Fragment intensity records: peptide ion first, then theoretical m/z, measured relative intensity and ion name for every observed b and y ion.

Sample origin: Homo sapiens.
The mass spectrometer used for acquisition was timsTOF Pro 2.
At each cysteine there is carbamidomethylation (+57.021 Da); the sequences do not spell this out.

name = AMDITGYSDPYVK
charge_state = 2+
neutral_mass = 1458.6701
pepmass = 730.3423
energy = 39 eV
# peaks
318.1118	54 (b3)
431.1959	65 (b4)
506.2973	79 (y4)
532.2436	89 (b5)
928.4411	26 (y8)
1029.4888	100 (y9)
1142.5729	48 (y10)
$$$$

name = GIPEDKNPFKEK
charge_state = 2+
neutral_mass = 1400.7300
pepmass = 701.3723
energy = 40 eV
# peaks
404.2504	100 (y3)
648.3715	82 (y5)
754.3730	12 (b7)
762.4145	83 (y6)
890.5094	92 (y7)
1005.5364	50 (y8)
1134.5790	26 (y9)
1231.6317	79 (y10)
$$$$

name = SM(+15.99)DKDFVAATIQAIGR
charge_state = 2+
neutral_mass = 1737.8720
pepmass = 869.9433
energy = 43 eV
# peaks
657.4042	50 (y6)
740.2920	39 (b6)
758.4519	100 (y7)
829.4890	96 (y8)
900.5261	50 (y9)
999.5945	68 (y10)
$$$$

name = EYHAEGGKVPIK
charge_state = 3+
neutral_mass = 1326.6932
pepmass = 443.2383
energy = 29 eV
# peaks
260.1969	41 (y2)
357.2496	100 (y3)
430.1721	45 (b3)
436.6985	88 (b8++)
456.3181	63 (y4)
486.2327	75 (b9++)
501.2092	78 (b4)
518.3009	92 (y10++)
534.7591	16 (b10++)
584.4130	54 (y5)
630.2518	69 (b5)
641.4344	47 (y6)
687.2733	63 (b6)
698.4559	75 (y7)
744.2947	63 (b7)
827.4985	45 (y8)
872.3897	39 (b8)
898.5356	20 (y9)
971.4581	60 (b9)
$$$$

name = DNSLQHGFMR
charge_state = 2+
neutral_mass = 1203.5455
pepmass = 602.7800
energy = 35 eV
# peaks
306.1594	43 (y2)
317.1092	20 (b3)
453.2278	63 (y3)
510.2493	100 (y4)
647.3082	58 (y5)
695.3107	46 (b6)
775.3668	54 (y6)
888.4509	53 (y7)
899.4006	50 (b8)
975.4829	60 (y8)
1030.4410	61 (b9)
$$$$